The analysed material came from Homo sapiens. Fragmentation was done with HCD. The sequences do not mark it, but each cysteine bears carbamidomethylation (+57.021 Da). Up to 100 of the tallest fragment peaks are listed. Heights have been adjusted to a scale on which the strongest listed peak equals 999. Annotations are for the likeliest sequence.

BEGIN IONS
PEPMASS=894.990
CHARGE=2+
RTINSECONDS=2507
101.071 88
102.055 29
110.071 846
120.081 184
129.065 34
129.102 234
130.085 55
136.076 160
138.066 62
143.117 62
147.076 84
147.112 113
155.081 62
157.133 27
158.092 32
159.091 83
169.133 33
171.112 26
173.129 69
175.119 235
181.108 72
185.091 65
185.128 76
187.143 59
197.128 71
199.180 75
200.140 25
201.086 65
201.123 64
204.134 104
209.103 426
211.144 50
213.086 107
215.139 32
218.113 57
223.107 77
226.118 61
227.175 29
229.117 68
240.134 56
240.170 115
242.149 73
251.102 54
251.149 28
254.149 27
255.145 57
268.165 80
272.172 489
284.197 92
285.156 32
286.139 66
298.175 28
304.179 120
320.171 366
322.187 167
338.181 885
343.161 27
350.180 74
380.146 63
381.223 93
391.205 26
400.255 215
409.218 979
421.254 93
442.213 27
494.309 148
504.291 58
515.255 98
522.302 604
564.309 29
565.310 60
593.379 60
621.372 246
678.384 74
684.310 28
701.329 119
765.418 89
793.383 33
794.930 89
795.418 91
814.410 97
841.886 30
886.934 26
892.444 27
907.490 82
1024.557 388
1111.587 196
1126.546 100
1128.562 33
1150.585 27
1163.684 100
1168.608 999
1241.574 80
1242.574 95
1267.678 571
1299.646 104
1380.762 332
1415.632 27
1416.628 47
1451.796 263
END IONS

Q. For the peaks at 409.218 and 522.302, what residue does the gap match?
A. gap=113.084; residue=leucine or isoleucine (L/I); residue mass=113.084

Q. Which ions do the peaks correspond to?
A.
102.06 imm(E)
110.07 imm(H)
157.13 internal-AL-CO
158.09 y1-NH3
159.09 imm(W)
173.13 a2
175.12 y1
181.11 internal-HA-CO
185.09 internal-SP
185.13 internal-AL
199.18 internal-II-CO
201.12 b2
209.10 internal-HA
211.14 internal-PI
227.18 internal-II
251.15 internal-LH
255.15 y2-NH3
272.17 y2
284.20 internal-ALV
298.18 internal-SPI
320.17 b3-H2O
322.19 internal-LHA
338.18 b3
381.22 a4
391.21 b4-H2O
409.22 b4
421.25 internal-HALV
494.31 a5
504.29 b5-H2O
515.26 y5
522.30 b5
593.38 a6
621.37 b6
684.31 y6-NH3
701.33 y6
765.42 b8
794.93 y15^2+
1024.56 y9
1111.59 y10
1168.61 y11
1267.68 y12
1380.76 y13
1451.80 y14

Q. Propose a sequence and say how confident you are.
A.
1) SLHALVGSPIIWGGEPR (99%)